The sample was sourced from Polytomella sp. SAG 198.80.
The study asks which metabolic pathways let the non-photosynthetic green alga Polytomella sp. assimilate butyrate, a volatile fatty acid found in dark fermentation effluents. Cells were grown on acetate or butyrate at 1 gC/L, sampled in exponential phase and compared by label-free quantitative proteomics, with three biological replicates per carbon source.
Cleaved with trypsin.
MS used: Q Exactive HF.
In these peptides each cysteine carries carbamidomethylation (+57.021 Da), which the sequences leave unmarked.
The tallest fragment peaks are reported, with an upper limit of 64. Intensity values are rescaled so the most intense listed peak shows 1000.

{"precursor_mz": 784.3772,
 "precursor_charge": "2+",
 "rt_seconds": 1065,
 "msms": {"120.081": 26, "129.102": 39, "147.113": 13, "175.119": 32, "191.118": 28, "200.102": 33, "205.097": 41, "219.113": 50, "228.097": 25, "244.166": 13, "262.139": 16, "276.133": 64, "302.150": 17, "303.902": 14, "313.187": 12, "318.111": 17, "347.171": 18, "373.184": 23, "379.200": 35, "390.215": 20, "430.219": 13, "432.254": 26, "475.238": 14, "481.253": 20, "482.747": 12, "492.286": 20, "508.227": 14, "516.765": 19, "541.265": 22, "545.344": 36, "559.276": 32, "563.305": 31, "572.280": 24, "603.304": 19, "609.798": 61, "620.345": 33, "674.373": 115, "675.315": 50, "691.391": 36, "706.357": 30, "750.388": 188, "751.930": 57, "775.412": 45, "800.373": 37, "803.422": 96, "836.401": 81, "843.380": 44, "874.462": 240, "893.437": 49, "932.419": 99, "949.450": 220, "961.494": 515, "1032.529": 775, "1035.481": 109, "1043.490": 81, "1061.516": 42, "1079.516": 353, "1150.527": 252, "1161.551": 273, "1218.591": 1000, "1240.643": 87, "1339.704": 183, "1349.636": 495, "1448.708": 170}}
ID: FAMGEASAEELKER
Confidence in the match: firm
Cleavages seen: 10 of 13; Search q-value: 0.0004; Neutral mass: 1566.740 Da; Order not fixed by the main ion series: F1-A2, G4-E5, K12-E13
Marked peaks:
120.081: immonium F
175.119: y1
191.118: a2
219.113: b2
318.111: int. MGE
432.254: y3
481.253: y8^2
516.765: y9^2
545.344: y4
572.280: y10-18^2
609.798: y11^2
674.373: y5
675.315: y12^2
803.422: y6
874.462: y7
961.494: y8
1032.529: y9
1218.591: y11
1349.636: y12